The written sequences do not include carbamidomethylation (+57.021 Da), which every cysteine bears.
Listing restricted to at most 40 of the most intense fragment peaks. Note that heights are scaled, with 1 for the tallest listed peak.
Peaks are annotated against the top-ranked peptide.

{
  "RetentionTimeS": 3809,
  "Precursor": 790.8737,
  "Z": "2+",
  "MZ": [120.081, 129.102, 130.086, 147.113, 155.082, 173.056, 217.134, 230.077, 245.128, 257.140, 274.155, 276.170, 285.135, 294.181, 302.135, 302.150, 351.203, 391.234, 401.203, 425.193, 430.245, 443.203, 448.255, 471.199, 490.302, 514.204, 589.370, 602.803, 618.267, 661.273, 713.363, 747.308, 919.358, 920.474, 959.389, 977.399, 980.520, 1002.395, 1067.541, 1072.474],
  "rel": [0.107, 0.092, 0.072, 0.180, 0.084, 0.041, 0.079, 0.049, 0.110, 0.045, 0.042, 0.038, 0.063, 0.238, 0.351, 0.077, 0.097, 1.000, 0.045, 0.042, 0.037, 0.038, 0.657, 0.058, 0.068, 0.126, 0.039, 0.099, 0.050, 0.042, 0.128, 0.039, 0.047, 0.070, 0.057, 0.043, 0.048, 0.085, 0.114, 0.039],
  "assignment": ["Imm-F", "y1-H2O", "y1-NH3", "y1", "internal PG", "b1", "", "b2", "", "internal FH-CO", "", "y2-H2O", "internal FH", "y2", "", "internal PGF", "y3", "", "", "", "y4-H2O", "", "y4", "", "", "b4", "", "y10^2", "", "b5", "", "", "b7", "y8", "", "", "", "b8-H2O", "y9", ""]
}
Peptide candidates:
  [Carbamyl]-EGFHFEETLPGFK	very strong
Modifications: carbamylation on the N-terminus
Calculated monoisotopic mass: 1579.7307 Da
Precursor mass error: +1.4 ppm
Share of listed intensity explained: 52%
Cleavages seen: 10 of 12
Order not shown by the fragments: T8-L9

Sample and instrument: Sample source (organism): Homo sapiens. Sample conditions: clinical group: histologically normal; time: adult; material: CD4+ T cells; extract: basic reversed-phase peptide fractionation; method: basic reversed-phase fractionation, LTQ Orbitrap Elite; fraction: 10. Proteins were subjected to digestion with trypsin. Fragmentation was done with HCD.